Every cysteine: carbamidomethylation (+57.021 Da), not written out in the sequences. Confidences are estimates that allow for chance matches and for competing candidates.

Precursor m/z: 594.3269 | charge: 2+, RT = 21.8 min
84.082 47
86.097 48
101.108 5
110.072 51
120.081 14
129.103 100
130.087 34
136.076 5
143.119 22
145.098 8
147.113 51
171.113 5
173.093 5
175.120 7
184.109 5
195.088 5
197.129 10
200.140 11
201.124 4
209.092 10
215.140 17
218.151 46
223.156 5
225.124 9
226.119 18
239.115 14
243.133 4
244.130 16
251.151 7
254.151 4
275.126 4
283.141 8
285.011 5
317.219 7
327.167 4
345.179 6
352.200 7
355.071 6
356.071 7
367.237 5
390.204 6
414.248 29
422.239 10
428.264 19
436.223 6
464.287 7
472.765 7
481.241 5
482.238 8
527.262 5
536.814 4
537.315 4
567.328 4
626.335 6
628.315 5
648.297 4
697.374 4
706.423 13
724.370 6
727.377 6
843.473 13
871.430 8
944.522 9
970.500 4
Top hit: DKTHIEFVAK [0.99]
Chemical formula: C54H86N14O16; Intensity explained: 80%; Cleavages seen: 8 of 9; Protein's organism: Kuenenia stuttgartiensis; Residues the ladder does not order: I5-E6
Assigned peaks:
129.103: y1-H2O
110.072: Imm-H
147.113: y1
86.097: Imm-L/I
84.082: Imm-K-NH3
218.151: y2
130.087: y1-NH3
143.119: internal-VA-CO
226.119: b2-H2O
215.140: internal-IE-CO
244.130: b2
120.081: Imm-F
239.115: internal-TH
706.423: y6
843.473: y7
200.140: y2-H2O
422.239: y7 2+
225.124: internal-IE-H2O
944.522: y8
482.238: b4
871.430: b7
317.219: y3
472.765: y8 2+
251.151: internal-HI
352.200: internal-THI
464.287: y4
436.223: b7 2+
724.370: b6
390.204: internal-IEF
345.179: b3
223.156: internal-HI-CO
527.262: internal-HIEF
481.241: internal-THIE
171.113: internal-VA
101.108: Imm-K
243.133: internal-IE
970.500: b8
327.167: b3-H2O
537.315: y9 2+ isotope
201.124: y2-NH3
536.814: y9 2+

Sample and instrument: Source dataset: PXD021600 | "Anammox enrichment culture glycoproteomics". The study covers Candidatus Kuenenia stuttgartensis and Candidatus Brocadia sapporoensis. Conditions of this sample: material: enrichment culture biomass. Digestion protease: trypsin. Fragmentation by HCD; spectra measured on Q Exactive.